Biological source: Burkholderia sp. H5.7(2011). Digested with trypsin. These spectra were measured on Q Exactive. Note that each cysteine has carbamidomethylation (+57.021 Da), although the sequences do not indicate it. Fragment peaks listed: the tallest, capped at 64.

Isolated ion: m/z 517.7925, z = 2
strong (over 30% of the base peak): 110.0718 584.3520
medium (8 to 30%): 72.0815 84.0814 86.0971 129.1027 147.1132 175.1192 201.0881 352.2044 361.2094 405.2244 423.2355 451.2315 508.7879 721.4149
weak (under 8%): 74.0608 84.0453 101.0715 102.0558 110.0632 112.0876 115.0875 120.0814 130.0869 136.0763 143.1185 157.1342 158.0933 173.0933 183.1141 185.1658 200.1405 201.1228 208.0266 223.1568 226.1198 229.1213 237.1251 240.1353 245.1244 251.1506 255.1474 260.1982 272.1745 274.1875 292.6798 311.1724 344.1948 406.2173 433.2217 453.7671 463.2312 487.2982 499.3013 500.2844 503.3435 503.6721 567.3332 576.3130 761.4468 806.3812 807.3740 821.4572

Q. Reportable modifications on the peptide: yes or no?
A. No modification to report.

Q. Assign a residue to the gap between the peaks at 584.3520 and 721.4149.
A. That is a gap of 137.0629, so it matches histidine (H) (residue mass 137.0589).

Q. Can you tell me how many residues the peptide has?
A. 10 amino acid residues.

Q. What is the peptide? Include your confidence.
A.
- EALHPAAAVR (0.99)

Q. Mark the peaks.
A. 584.35 -> y6 | 110.07 -> imm. H | 86.10 -> imm. L/I | 175.12 -> y1 | 508.79 -> parent-H2O²⁺ | 721.41 -> y7 | 361.21 -> y7²⁺ | 423.24 -> a4 | 72.08 -> imm. V | 201.09 -> b2 | 451.23 -> b4 | 433.22 -> b4-H2O | 487.30 -> y5 | 274.19 -> y2 | 292.68 -> y6²⁺ | 251.15 -> internal-LH | 173.09 -> a2 | 158.09 -> y1-NH3 | 84.05 -> imm. E-H2O | 223.16 -> internal-LH-CO | 240.14 -> internal-PAA | 102.06 -> a1 | 311.17 -> internal-PAAA | 112.09 -> imm. R-NH3